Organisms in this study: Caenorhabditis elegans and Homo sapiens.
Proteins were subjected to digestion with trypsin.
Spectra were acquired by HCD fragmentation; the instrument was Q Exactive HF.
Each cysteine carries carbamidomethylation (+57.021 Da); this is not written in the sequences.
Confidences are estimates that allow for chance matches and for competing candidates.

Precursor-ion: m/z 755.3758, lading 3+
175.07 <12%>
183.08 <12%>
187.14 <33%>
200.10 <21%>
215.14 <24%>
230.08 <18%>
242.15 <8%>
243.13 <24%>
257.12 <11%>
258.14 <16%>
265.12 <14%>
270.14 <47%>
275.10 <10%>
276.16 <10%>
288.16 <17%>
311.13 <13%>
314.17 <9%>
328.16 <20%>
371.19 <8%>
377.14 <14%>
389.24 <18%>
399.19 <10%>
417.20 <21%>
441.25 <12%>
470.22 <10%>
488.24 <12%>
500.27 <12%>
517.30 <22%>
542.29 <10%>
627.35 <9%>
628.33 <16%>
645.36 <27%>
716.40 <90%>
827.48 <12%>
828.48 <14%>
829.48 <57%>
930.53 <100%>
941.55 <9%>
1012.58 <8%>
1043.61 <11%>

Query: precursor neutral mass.
The neutral mass is 2263.106 Da, from (m/z − 1.00728) × 3.

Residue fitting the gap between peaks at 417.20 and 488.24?
Gap of 71.04 observed, consistent with residue mass 71.04 for alanine (A).

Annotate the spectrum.
y(2): 276.16
y(3): 389.24
y(4): 517.30
y(5): 645.36
y(6): 716.40
y(7): 829.48
y(8): 930.53
y(9): 1043.61
b(2): 175.07
b(3): 288.16
b(4): 417.20
b(5): 488.24
y(2)-18: 258.14
y(4)-17: 500.27
y(5)-18: 627.35
y(5)-17: 628.33
b(3)-18: 270.14
b(4)-18: 399.19
b(5)-18: 470.22
int. IT-28: 187.14
int. AQ: 200.10
int. IT: 215.14
int. DN: 230.08
int. QL: 242.15
int. IE: 243.13
int. QQ: 257.12
int. IEA: 314.17
int. AQQ: 328.16
int. DNF: 377.14
int. LAQQ: 441.25

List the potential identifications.
1. SSIEAQDNFDNITLAQQLEK (almost certain)

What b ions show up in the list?
b2, b3, b4 and b5.

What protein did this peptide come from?
Probable clathrin heavy chain 1 (chc-1, P34574, Caenorhabditis elegans), residues 1484 to 1503.